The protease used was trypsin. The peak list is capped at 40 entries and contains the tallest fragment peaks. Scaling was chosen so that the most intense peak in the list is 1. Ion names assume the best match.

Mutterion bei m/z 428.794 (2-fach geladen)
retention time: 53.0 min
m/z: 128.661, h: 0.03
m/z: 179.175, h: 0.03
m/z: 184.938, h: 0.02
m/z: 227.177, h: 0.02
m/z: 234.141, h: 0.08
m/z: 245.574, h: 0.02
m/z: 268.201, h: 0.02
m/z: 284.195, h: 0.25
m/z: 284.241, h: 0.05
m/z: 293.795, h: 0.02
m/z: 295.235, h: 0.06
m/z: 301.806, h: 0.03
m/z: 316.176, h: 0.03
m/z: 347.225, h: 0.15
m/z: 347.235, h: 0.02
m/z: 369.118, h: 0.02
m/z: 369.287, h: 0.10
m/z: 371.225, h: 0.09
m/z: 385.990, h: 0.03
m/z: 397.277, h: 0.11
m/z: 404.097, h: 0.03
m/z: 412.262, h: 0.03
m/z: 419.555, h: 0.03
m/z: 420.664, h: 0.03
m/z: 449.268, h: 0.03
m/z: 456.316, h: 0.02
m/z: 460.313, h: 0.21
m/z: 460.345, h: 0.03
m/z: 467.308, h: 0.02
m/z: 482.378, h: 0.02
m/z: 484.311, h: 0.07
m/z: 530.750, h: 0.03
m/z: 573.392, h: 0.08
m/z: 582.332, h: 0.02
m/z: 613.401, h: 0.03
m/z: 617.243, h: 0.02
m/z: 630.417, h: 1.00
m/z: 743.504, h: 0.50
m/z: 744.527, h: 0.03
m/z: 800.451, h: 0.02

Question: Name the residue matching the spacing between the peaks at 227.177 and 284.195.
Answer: Here the gap is 57.018, a match for glycine (G) with its residue mass of 57.021.

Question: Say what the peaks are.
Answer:
630.417,y6
743.504,y7
284.195,b3
460.313,y4
347.225,y3
397.277,b4
234.141,y2
573.392,y5
613.401,y6-NH3
227.177,b2

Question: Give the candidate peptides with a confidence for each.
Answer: ILGILLSK, probability 0.99

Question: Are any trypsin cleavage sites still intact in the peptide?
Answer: No missed cleavages.

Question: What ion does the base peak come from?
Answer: It is y6 at m/z 630.417: the last 6 residues (GILLSK), charge 1+.

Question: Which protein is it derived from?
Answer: Gastric inhibitory polypeptide receptor (GIPR, P48546), residues 317 to 324.

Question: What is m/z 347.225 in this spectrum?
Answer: The annotation at m/z 347.225 is y3, which stands for the last 3 residues (LSK), charge 1+.